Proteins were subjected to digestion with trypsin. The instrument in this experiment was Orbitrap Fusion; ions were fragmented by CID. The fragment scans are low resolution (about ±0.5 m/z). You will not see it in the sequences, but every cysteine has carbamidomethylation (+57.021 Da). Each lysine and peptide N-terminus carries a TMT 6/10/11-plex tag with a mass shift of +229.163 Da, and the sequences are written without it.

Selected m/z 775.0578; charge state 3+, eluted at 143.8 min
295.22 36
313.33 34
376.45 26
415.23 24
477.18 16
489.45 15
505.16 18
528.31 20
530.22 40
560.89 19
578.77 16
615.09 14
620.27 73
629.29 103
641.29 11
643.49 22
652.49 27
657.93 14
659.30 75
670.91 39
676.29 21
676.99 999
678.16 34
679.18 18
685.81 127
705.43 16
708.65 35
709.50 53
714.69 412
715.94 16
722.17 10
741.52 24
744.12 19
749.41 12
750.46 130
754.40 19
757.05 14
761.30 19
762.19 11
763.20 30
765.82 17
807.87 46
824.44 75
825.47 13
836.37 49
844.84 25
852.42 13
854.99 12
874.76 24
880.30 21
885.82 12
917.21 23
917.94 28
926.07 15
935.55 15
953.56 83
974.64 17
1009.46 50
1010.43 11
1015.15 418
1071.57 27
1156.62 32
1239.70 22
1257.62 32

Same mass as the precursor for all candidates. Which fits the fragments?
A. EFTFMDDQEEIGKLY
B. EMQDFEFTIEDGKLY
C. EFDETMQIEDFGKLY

Option B: EMQDFEFTIEDGKLY. Matches (b and y ions) = 7 for A, 15 for B and 8 for C.

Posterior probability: 0.99
Fragment annotation:
  295.22 y2
  629.29 b8^2+
  652.49 y3
  676.99 b9-H2O^2+
  685.81 b9^2+
  709.50 y4
  741.52 b10-H2O^2+
  750.46 b10^2+
  807.87 b11^2+
  824.44 y5
  825.47 y5 13C
  836.37 b12^2+
  953.56 y6
  1009.46 b6
  1010.43 b6 13C
  1015.15 b13^2+
  1071.57 b14^2+
  1156.62 b7
  1239.70 b8-H2O
  1257.62 b8